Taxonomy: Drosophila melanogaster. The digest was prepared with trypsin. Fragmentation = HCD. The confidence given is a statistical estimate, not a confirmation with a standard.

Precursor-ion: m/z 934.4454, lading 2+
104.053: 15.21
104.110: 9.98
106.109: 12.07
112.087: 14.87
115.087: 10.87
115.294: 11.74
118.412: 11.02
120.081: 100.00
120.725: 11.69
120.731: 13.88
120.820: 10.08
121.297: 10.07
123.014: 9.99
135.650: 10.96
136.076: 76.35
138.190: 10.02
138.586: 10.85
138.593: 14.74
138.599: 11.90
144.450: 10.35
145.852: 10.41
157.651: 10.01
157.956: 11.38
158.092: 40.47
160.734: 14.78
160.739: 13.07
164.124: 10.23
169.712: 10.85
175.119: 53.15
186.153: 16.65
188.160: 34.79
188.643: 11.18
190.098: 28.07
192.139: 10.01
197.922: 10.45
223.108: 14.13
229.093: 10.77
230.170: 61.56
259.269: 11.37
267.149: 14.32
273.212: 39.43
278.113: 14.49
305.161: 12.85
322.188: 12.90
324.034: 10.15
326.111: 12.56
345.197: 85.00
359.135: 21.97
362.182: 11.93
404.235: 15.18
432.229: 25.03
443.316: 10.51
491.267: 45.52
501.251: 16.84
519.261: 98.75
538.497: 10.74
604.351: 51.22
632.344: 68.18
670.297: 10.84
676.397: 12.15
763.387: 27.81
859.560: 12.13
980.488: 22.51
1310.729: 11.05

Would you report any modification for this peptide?
Modified: yes (a TMT 6/10/11-plex tag on the N-terminus).

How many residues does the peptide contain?
14 residues long.

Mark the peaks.
175.12 y1 +R
322.19 y2 +F
345.20 b1 +(tmt)-D
432.23 b2 +S
519.26 b3 +S
632.34 b4 +I
763.39 b5 +M
158.09 y1-NH3
305.16 y2-NH3
501.25 b3-H2O
404.24 a2
491.27 a3
604.35 a4
229.09 internal-NN
278.11 internal-YN
104.05 imm M
112.09 imm R-NH3
120.08 imm F
136.08 imm Y
230.17 whole tag

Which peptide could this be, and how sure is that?
1) (tmt)-DSSIMTGSYNNFFR	99%

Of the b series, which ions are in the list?
b1, b2, b3, b4 and b5.

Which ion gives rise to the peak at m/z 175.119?
m/z: 175.119 | Ion: y1 | Description: the last residue (R), charge 1+